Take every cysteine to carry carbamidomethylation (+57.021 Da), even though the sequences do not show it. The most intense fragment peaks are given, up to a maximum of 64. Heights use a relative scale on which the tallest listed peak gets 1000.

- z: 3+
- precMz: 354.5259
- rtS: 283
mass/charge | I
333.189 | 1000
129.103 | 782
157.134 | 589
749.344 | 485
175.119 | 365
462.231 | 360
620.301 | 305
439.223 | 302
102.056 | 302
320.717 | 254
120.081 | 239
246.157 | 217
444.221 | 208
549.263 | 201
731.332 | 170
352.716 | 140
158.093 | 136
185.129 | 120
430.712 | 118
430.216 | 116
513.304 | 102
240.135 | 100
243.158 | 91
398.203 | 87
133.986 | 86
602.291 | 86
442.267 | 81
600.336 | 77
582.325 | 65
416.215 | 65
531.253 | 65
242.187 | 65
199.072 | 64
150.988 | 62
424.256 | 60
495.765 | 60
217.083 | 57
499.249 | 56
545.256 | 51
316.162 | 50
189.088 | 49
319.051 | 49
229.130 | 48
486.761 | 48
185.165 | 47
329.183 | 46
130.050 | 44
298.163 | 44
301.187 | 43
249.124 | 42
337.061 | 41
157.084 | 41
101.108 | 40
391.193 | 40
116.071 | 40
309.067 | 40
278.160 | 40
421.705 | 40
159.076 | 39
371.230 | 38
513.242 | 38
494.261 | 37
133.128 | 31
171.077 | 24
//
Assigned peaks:
- y1, 175.119
- y2, 246.157
- y3, 333.189
- y4, 462.231
- y5, 549.263
- y6, 620.301
- y7, 749.344
- y8^2, 439.223
- y9^2, 495.765
- b2, 185.129
- b4, 442.267
- b5, 513.304
- b6, 600.336
- y1-NH3, 158.093
- y2-NH3, 229.130
- y3-NH3, 316.162
- y4-H2O, 444.221
- y5-H2O, 531.253
- y6-H2O, 602.291
- y7-H2O, 731.332
- y8-H2O^2, 430.216
- y8-NH3^2, 430.712
- y9-H2O^2, 486.761
- b4-H2O, 424.256
- b6-H2O, 582.325
- a2, 157.134
- internal AS, 159.076
- internal SE-CO, 189.088
- internal SE-H2O, 199.072
- internal SE, 217.083
- internal LK, 242.187
- internal KEA, 329.183
- internal LKE, 371.230
- internal KEAS, 416.215
- imm K, 101.108
- imm E, 102.056
Leading candidate: ALKEASESAR (confidence 99%)
Modifications: none; Elemental formula: C43H76N14O17; Error: +4.3 ppm; Explained intensity: 70%; Bond coverage: 9 of 9; Protein: High affinity nerve growth factor receptor (NTRK1, P04629); Location: 545-554; Observed mass: 1060.556 Da; Residues whose order the peaks leave open: none

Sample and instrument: organism=Homo sapiens. Conditions of this sample: strain: SH-SY5Y; material: cells; genotype: tetracycline-inducible TrkA expression, induced; treatment: NGF, unstimulated control (SILAC mix); method: Q Exactive, triple SILAC labelling; extract: TrkA interactome pull-down; silac time points: 0, 5, 10 min. The proteins had been digested by trypsin. Fragmentation was carried out by HCD.